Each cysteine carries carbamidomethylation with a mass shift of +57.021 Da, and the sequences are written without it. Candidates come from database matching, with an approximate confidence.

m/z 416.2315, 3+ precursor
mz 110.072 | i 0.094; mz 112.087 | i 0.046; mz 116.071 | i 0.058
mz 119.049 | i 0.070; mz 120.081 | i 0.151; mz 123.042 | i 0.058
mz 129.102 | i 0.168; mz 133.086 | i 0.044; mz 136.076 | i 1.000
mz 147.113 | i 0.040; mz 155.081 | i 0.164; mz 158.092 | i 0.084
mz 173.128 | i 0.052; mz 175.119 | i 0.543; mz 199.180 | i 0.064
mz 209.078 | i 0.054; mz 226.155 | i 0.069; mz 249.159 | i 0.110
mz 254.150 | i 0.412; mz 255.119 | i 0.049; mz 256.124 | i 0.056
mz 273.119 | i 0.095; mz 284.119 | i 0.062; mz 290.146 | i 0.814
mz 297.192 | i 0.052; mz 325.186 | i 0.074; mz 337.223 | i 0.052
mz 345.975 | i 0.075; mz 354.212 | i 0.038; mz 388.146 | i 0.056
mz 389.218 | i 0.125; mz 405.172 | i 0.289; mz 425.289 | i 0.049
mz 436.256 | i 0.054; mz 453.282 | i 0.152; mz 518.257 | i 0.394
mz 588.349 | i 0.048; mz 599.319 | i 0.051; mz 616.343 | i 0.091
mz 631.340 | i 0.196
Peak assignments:
112.087	imm. R-NH3
136.076	imm. Y
155.081	internal PG
158.092	y1-NH3
175.119	y1
254.150	internal PGV
273.119	y2-NH3
290.146	y2
297.192	b3
325.186	internal APGV
354.212	b4
388.146	y3-NH3
405.172	y3
425.289	a5
436.256	b5-NH3
453.282	b5
518.257	y4
588.349	a6
599.319	b6-NH3
616.343	b6
631.340	y5
Proposed peptide: KAPGVYIIDDR
Assignment confidence: 0.99
Monoisotopic mass: 1245.6717 Da
Error: +0.7 ppm
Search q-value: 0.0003
Order not fixed by the main ion series: K1-P3

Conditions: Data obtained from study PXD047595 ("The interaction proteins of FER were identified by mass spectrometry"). Taxonomy: Arabidopsis thaliana. The digesting enzyme was trypsin. For these measurements the instrument was Q Exactive Plus and fragmentation was done by HCD.